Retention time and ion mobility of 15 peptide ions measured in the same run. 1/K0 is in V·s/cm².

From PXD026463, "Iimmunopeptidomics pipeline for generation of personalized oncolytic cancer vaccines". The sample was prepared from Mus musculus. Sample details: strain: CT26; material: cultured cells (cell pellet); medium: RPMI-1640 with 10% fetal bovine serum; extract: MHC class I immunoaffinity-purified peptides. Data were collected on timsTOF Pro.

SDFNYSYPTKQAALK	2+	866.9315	15.5	1.139
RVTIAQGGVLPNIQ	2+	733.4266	21.0	1.035
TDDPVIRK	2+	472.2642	4.0	0.818
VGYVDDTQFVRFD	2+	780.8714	23.9	1.054
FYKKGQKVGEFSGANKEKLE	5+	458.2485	10.4	0.833
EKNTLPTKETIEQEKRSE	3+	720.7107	10.5	0.956
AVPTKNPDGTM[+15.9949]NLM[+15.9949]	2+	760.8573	12.1	1.026
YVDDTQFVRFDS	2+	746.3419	21.5	1.027
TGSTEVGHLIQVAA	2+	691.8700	20.3	0.994
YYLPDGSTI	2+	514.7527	23.3	0.848
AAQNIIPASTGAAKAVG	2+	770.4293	16.5	1.057
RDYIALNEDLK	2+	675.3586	17.1	0.970
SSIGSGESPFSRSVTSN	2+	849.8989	16.4	1.082
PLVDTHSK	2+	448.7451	13.1	0.824
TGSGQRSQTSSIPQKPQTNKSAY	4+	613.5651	9.9	0.926